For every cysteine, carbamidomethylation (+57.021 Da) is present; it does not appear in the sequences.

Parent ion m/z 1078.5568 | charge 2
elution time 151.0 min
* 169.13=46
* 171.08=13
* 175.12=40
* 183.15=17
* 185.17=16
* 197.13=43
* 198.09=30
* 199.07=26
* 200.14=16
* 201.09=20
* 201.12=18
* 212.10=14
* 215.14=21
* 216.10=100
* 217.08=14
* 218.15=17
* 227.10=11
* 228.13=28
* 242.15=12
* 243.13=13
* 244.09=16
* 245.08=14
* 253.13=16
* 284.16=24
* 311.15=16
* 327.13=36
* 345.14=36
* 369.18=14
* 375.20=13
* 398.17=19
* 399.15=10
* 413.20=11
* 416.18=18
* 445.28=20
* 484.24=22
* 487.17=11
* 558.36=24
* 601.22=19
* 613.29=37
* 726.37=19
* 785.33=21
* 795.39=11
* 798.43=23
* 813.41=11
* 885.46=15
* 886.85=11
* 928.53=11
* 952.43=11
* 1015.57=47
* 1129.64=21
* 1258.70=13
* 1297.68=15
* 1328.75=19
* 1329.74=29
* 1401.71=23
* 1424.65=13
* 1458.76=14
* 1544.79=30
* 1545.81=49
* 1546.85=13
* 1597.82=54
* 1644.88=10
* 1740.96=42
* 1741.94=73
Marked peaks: 218.15 is y2 +AK | 445.28 is y4 +NI | 558.36 is y5 +L | 928.53 is y8 +LQE | 1015.57 is y9 +S | 1328.75 is y12 +AEL | 1544.79 is y14 +SE | 216.10 is b2 +NT | 345.14 is b3 +E | 416.18 is b4 +A | 200.14 is y2-18 | 201.12 is y2-17 | 798.43 is y7-17 | 198.09 is b2-18 | 199.07 is b2-17 | 327.13 is b3-18 | 398.17 is b4-18 | 399.15 is b4-17 | 284.16 is internal PVS | 413.20 is internal PVSE | 484.24 is internal PVSEA | 1545.81 is y14 13C
Leading candidate: NTEAPVSEAELSLQELNIAK
Match probability: 99%
Modifications: none; Mass error: -0.8 ppm; Protein match: HEAT repeat protein (G4LVD2)

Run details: This one is from Schistosoma mansoni. Sample details: material: male head; time: adult, 45 days after mouse infection; sex: male. The proteins underwent trypsin digestion.